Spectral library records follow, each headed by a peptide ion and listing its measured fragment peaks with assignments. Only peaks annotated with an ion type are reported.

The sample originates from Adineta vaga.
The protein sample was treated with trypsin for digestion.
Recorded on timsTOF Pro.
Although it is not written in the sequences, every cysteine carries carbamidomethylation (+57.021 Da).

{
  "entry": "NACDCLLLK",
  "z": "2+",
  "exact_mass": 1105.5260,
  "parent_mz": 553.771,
  "mz": [260.197, 346.116, 373.281, 389.150, 436.096, 452.719, 461.232, 486.361, 549.179, 646.396, 717.234, 761.423, 921.453, 992.490],
  "I": [14, 5, 19, 25, 30, 11, 12, 7, 20, 35, 6, 74, 100, 16],
  "ion": ["y2", "b3", "y3", "DCL internal", "CDC internal", "y7-NH3²⁺", "y7²⁺", "y4", "CDCL internal", "y5", "b6-NH3", "y6", "y7", "y8"]
}
Est. probability: 99%